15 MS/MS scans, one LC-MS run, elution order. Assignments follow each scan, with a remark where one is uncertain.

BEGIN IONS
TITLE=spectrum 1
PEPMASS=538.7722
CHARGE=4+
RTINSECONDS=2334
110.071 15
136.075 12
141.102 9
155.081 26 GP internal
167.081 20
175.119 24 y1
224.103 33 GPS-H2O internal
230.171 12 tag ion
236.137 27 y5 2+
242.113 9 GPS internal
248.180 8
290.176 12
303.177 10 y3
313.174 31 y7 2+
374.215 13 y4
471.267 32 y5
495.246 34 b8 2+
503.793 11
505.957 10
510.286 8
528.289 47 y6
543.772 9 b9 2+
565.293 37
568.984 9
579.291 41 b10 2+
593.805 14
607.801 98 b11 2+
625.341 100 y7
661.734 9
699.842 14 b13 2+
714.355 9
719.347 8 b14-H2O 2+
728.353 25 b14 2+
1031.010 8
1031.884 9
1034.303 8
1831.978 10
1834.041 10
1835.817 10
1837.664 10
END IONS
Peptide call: [TMT6plex]-SGDRGETGPAGPSGAPGPAGAR isolated at M+1
Match probability: 0.99
Calculated mass: 2150.0667 Da | Neutral mass: 2151.060 Da (M+1 peak)

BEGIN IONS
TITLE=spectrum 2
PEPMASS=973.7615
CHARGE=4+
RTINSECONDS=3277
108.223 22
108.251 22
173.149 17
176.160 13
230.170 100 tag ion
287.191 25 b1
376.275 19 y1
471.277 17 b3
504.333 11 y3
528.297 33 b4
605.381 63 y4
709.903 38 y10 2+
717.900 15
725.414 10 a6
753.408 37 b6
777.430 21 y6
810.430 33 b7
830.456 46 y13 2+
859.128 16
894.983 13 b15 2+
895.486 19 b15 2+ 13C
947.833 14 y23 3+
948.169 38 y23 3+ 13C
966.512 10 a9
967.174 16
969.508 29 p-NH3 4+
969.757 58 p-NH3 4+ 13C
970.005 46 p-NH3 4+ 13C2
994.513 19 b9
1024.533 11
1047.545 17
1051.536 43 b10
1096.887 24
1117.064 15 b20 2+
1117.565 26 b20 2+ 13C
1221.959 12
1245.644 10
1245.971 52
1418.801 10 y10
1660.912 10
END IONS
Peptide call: [TMT6plex]-GPSGPQGPSGPP[Oxidation]GP[Oxidation]K[TMT6plex]GNSGEP[Oxidation]GAP[Oxidation]GNK[TMT6plex]GDTGAK[TMT6plex]
Match probability: 0.15
Runners-up: [TMT6plex]-GPSGPQGPSGP[Oxidation]P[Oxidation]GPK[TMT6plex]GNSGEP[Oxidation]GAP[Oxidation]GNK[TMT6plex]GDTGAK[TMT6plex] (0.15)
The fragments leave the site open.
Neutral mass: 3891.017 Da

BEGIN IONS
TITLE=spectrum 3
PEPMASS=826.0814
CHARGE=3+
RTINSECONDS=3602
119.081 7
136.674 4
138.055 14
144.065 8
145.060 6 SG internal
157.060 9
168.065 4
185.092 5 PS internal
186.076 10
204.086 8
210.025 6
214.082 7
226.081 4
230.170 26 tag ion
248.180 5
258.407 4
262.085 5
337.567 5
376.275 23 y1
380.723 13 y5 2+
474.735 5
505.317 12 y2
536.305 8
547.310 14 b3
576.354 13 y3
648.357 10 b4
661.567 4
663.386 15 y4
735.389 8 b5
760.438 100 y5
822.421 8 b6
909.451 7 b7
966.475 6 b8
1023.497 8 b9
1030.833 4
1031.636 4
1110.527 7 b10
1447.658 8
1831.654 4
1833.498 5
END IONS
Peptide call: [TMT6plex]-M[Oxidation]AVTSSSGGSSGSSSSIPSAEK[TMT6plex] isolated at M+1
Match probability: 0.99
Calculated mass: 2474.2212 Da | Neutral mass: 2475.222 Da (M+1 peak)

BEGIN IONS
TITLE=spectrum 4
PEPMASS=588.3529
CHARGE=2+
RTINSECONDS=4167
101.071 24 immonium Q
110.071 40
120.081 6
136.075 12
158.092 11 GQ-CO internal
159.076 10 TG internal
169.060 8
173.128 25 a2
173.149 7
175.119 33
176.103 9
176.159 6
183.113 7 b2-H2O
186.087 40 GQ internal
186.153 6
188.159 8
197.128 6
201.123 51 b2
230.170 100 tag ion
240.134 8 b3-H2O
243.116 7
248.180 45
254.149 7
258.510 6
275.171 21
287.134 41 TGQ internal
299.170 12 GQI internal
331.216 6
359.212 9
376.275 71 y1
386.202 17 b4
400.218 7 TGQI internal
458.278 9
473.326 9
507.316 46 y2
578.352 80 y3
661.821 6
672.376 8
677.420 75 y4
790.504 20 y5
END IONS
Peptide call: VTGQIVAMK[TMT6plex]
Match probability: 0.99
Calculated mass: 1174.6947 Da | Neutral mass: 1174.691 Da

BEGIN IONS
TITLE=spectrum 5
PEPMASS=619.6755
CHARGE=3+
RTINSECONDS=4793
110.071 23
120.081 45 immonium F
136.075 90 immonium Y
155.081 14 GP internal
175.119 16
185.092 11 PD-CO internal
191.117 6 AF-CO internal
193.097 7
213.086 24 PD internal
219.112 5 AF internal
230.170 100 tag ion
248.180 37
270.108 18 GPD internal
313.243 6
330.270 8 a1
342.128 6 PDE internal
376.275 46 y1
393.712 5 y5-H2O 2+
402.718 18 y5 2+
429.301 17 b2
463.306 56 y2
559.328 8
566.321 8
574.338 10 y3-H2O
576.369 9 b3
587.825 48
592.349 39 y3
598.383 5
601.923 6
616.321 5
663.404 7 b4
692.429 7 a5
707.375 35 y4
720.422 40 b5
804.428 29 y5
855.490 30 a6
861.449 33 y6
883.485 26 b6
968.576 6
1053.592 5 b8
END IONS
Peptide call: K[TMT6plex]AFSGYLGPDESK[TMT6plex]
Match probability: 0.90
Runners-up: [TMT6plex]-KAFSGYLGPDESK[TMT6plex] (0.05)
The fragments leave the site open.
Calculated mass: 1856.0086 Da | Neutral mass: 1856.005 Da

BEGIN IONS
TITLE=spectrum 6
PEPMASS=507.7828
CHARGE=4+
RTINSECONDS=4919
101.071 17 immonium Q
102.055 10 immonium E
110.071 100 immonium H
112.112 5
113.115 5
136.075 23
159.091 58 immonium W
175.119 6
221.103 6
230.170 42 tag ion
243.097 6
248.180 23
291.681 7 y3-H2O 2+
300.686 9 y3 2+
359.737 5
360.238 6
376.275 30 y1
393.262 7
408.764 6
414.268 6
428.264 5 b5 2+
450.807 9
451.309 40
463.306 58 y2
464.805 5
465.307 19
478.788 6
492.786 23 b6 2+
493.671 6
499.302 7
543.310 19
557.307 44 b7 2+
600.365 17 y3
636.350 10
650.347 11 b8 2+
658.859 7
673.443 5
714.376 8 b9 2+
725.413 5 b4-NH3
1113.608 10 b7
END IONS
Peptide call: [TMT6plex]-VREQLEEWQHSK[TMT6plex] isolated at M+1
Match probability: 0.99
Calculated mass: 2026.1002 Da | Neutral mass: 2027.102 Da (M+1 peak)

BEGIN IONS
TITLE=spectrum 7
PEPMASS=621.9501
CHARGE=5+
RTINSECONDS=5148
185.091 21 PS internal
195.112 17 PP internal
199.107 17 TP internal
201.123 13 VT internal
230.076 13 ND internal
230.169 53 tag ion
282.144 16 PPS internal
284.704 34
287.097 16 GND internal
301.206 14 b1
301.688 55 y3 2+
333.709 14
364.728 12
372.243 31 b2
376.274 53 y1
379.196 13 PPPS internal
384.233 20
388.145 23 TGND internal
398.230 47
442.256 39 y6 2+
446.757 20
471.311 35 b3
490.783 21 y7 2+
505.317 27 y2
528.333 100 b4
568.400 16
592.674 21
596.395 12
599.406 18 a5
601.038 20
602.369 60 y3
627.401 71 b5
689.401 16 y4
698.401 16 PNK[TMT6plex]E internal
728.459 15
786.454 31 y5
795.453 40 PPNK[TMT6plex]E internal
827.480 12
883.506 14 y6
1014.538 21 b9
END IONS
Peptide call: [TMT6plex]-AAVGVTGNDITTPPNK[TMT6plex]EPPPSPEK[TMT6plex] isolated at M+2
Match probability: 0.95
Calculated mass: 3102.7170 Da | Neutral mass: 3104.714 Da (M+2 peak)

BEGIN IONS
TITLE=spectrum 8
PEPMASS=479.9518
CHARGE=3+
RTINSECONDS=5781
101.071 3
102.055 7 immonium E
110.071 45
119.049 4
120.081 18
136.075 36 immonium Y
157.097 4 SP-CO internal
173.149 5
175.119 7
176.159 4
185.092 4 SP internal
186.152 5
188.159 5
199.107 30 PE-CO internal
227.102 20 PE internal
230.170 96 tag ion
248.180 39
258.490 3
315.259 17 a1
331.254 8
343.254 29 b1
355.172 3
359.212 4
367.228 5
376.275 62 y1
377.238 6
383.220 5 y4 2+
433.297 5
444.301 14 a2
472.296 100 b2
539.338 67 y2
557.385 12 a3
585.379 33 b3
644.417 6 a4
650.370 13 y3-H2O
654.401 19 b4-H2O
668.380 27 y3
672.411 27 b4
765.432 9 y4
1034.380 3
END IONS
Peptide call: [TMT6plex]-IEISPEYK[TMT6plex] isolated at M+1
Match probability: 0.99
Calculated mass: 1435.8328 Da | Neutral mass: 1436.834 Da (M+1 peak)

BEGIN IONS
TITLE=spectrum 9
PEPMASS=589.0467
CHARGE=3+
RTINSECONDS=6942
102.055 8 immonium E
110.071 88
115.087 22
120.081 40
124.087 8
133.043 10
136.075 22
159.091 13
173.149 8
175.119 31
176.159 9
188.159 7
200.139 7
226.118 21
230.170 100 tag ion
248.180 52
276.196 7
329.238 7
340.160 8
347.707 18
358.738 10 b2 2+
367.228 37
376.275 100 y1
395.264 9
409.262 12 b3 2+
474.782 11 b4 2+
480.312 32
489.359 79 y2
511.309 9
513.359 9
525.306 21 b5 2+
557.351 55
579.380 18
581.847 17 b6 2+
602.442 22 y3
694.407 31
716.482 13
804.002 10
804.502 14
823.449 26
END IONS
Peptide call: [TMT6plex]-K[TMT6plex]ETMTLILK[TMT6plex] isolated at M+1
Match probability: 0.99
Calculated mass: 1763.1199 Da | Neutral mass: 1764.118 Da (M+1 peak)

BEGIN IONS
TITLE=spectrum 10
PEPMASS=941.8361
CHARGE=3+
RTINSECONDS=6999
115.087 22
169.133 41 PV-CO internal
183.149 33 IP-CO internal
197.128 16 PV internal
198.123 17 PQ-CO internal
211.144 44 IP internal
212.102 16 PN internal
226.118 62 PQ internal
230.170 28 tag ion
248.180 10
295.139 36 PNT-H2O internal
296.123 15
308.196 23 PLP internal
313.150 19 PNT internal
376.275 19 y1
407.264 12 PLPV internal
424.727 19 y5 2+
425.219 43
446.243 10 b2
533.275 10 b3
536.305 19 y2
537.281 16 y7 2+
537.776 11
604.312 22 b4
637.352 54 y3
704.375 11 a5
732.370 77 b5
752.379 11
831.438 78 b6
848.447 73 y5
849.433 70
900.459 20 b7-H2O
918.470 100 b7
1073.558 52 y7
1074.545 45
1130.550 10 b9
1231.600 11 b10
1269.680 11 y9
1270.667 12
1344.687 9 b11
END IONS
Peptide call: [TMT6plex]-SESAQVSPN[Deamidated]TIPLPVPQPNTC[Carbamidomethyl]K[TMT6plex]
Match probability: 0.95
Calculated mass: 2822.4890 Da | Neutral mass: 2822.486 Da

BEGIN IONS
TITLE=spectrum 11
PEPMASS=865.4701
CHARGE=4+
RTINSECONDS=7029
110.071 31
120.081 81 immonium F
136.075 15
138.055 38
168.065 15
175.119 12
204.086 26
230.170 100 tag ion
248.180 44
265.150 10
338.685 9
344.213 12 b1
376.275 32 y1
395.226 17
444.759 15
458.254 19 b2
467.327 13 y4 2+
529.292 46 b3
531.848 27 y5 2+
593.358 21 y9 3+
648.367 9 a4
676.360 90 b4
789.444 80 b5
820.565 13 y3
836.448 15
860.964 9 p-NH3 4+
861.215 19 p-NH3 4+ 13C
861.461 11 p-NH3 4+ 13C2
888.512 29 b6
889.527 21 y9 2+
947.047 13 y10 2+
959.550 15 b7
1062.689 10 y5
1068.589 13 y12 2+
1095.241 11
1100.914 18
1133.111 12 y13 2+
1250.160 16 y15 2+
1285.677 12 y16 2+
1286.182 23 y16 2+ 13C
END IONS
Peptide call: [TMT6plex]-NNAFIVASFENEDENK[TMT6plex]DEISK[TMT6plex]K[TMT6plex] isolated at M+1
Match probability: 0.90
Calculated mass: 3456.8548 Da | Neutral mass: 3457.851 Da (M+1 peak)

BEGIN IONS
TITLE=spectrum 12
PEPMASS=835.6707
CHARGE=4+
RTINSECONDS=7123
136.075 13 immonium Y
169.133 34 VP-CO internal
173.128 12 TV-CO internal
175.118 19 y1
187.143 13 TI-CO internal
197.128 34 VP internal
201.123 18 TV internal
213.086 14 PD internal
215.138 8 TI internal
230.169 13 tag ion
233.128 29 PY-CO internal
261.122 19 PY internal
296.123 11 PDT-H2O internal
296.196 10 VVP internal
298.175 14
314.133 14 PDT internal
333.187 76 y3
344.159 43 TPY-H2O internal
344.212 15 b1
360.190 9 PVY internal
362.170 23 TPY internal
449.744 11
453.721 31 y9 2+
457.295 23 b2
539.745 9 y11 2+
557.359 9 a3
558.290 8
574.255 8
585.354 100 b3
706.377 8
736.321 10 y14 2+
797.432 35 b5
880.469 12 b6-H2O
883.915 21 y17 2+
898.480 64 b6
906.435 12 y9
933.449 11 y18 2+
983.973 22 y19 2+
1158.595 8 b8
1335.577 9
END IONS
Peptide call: [TMT6plex]-NLQPDTPYTITVVPVYTEGDGGRTSDTGR isolated at M+1
Match probability: 0.99
Calculated mass: 3337.6629 Da | Neutral mass: 3338.654 Da (M+1 peak)

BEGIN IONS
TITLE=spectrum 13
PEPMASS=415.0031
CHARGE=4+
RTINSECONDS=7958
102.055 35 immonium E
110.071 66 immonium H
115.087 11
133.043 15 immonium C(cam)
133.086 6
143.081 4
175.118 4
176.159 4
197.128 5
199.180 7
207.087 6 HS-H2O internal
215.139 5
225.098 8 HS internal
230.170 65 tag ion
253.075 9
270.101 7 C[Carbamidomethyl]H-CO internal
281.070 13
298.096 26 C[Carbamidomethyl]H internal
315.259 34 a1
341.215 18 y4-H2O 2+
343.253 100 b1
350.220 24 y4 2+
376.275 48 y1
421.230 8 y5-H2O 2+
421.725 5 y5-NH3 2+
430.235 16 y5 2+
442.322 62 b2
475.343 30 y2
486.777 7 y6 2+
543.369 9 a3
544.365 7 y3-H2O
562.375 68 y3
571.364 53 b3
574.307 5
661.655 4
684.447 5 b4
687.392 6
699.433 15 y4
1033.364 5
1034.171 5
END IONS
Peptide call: [TMT6plex]-LVELLC[Carbamidomethyl]HSVK[TMT6plex] isolated at M+1
Match probability: 0.99
Calculated mass: 1654.9846 Da | Neutral mass: 1655.983 Da (M+1 peak)

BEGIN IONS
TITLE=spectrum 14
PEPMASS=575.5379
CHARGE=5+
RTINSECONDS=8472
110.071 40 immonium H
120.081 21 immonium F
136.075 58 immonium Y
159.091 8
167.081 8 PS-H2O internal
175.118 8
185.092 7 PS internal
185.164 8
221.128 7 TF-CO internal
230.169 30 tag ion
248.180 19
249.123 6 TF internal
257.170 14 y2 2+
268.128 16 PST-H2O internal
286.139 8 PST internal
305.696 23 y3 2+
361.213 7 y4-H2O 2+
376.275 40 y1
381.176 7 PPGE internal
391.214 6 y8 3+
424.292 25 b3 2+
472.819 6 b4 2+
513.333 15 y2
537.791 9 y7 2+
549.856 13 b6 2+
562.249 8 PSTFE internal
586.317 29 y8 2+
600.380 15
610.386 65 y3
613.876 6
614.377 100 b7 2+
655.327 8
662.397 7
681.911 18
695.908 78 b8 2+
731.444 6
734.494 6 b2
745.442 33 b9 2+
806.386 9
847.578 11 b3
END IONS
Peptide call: [TMT6plex]-FK[TMT6plex]LPPGEYVLVPSTFEPHK[TMT6plex] isolated at M+1
Match probability: 0.99
Calculated mass: 2871.6507 Da | Neutral mass: 2872.653 Da (M+1 peak)

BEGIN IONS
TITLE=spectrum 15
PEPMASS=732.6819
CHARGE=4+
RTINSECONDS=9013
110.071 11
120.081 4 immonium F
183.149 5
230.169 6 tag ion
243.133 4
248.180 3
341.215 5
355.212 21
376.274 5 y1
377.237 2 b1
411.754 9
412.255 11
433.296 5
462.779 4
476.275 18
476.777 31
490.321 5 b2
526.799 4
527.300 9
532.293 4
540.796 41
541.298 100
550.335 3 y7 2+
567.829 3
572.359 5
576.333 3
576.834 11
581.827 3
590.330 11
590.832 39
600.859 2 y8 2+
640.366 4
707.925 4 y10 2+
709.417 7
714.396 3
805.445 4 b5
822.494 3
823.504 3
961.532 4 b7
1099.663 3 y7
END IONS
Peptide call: [TMT6plex]-FIPSMVGPILEVTLTPEVELRK[TMT6plex] isolated at M+1
Match probability: 0.90
Calculated mass: 2925.7019 Da | Neutral mass: 2926.698 Da (M+1 peak)

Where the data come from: Organism(s): Mus musculus. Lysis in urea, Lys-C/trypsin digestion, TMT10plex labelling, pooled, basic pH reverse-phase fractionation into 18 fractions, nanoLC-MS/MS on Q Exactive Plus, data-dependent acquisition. Sample conditions: material: primary lung fibroblasts; tmt channels: control, hypoosmotic, hyperosmotic, low temperature, high temperature (duplicates) mixed in one run. The enzyme used for digestion was trypsin. Spectra were acquired by HCD fragmentation.